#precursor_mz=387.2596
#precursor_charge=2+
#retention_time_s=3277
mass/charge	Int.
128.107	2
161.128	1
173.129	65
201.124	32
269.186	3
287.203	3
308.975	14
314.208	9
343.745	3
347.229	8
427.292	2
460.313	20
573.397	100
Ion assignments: 347.23 [y3 +SIK] | 460.31 [y4 +L] | 573.40 [y5 +L] | 287.20 [y5 2+] | 343.75 [y6 2+ +L] | 201.12 [b2 +SL] | 314.21 [b3 +L] | 427.29 [b4 +L] | 173.13 [a2]
Hits:
#1 SLLLSIK [0.95]
Mods: none; Elemental formula: C36H68N8O10; Precursor mass error: -1.5 ppm; Share of listed intensity explained: 92%; Cleavages seen: 4 of 6; Measured neutral mass: 772.505 Da; Stretches of unproven order: S5-K7

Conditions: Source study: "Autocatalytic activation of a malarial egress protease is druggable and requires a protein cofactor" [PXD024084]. Sample organism: Plasmodium falciparum 3D7. Recorded for this sample: material: schizonts (in human erythrocytes); extract: anti-HA immunoprecipitate, SDS-PAGE gel band; fraction: gel band F. Peptides were generated by digestion with trypsin. Recorded with CID fragmentation (instrument: Orbitrap Fusion Lumos).